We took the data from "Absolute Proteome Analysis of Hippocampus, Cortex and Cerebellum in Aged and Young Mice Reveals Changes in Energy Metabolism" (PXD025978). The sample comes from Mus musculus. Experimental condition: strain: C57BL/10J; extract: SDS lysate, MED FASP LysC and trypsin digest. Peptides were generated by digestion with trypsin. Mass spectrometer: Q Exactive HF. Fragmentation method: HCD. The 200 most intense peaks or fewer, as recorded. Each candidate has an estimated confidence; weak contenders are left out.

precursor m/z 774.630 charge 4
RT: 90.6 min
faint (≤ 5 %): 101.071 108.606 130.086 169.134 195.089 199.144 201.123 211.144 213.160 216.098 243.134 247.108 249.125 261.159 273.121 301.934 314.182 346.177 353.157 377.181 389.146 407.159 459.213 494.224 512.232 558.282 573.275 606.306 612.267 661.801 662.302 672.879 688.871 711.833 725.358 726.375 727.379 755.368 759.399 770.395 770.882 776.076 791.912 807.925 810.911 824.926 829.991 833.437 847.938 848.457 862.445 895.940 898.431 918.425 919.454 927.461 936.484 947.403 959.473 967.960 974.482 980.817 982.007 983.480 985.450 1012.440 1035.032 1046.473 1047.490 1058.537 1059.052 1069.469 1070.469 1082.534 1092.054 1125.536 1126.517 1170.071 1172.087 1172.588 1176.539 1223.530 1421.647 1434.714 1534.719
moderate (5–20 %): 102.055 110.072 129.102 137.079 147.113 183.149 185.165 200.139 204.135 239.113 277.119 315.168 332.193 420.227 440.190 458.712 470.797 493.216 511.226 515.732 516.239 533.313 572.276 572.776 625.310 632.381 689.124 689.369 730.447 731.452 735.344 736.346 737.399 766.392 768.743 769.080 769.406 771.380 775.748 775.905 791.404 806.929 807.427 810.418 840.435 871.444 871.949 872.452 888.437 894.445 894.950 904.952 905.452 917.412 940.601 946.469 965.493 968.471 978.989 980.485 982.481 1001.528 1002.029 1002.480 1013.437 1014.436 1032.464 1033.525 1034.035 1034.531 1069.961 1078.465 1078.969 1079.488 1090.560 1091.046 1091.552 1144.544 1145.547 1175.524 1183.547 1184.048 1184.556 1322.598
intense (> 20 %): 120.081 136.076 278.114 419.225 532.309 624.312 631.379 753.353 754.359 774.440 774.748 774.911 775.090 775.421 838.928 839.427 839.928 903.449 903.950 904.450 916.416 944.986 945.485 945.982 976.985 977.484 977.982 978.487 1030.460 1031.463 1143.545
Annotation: y1 147.113, y2 204.135, y3 332.193, y4 419.225, y5 532.309, y6 631.379, y7 730.447, y9^2+ 470.797, y15^2+ 810.418, y16^2+ 838.928, y17^2+ 903.449, y18^2+ 976.985, y19^2+ 1033.525, y21^2+ 1172.087, b2 239.113, b3 353.157, b4 440.190, b5 511.226, b6 624.312, b7 753.353, b7^2+ 377.181, b8 916.416, b8^2+ 458.712, b9 1030.460, b9^2+ 515.732, b10 1143.545, b10^2+ 572.276, b19^2+ 1078.465, y1-18 129.102, y1-17 130.086, y3-18 314.182, y3-17 315.168, y16-64^2+ 806.929, y17-64^2+ 871.444, y17-18^2+ 894.445, y18-64^2+ 944.986, y18-17^2+ 968.471, y19-64^2+ 1001.528, b5-18 493.216, b6-18 606.306, b7-18 735.344, b9-17 1013.437, b10-18 1125.536, b10-17 1126.517, a7 725.358, int PL-28 183.149, int LV-28 185.165, int VV 199.144, int IS 201.123, int PL 211.144, int LV 213.160, int SQ 216.098, int LE 243.134, int FE-28 249.125, int IF 261.159, int NSA 273.121, int FE 277.119, int YN 278.114, int EYN-18 389.146, int EYN 407.159, imm. Q 101.071, imm. E 102.055, imm. H 110.072, imm. F 120.081, imm. Y 136.076, imm. Y isotope 137.079, y4 isotope 420.227, b8^2+ isotope 459.213, b5-18 isotope 494.224, b5 isotope 512.232, b9^2+ isotope 516.239, y5 isotope 533.313, b10^2+ isotope 572.776, b10^2+ 2nd isotope 573.275, b6 isotope 625.310, y6 isotope 632.381, y7 isotope 731.452, b7-18 isotope 736.346, b7 isotope 754.359, b7 2nd isotope 755.368, y16-64^2+ isotope 807.427, y16-64^2+ 2nd isotope 807.925, y16^2+ isotope 839.427, y16^2+ 2nd isotope 839.928, y16^2+ 3rd isotope 840.435, y17-64^2+ isotope 871.949, y17-64^2+ 2nd isotope 872.452, y17-18^2+ isotope 894.950, y17^2+ isotope 903.950, y17^2+ 2nd isotope 904.450, y17^2+ 3rd isotope 904.952, b8 isotope 917.412, y18-64^2+ isotope 945.485, y18-64^2+ 2nd isotope 945.982, y18^2+ isotope 977.484, y18^2+ 2nd isotope 977.982, y18^2+ 3rd isotope 978.487, y19-64^2+ isotope 1002.029, b9-17 isotope 1014.436, b9 isotope 1031.463, b9 2nd isotope 1032.464, y19^2+ isotope 1034.035, y19^2+ 2nd isotope 1034.531, y19^2+ 3rd isotope 1035.032, b19^2+ isotope 1078.969, b10 isotope 1144.544, b10 2nd isotope 1145.547, y21^2+ isotope 1172.588
Proposed peptides:
1. THNSALEYNIFEGM[Oxidation]ECRGSPLVVISQGK 99%
Modified residues: oxidation on M14 | Calculated mass: 3094.4852 Da | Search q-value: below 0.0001 | Species: Mus musculus | Neutral mass: 3094.491 Da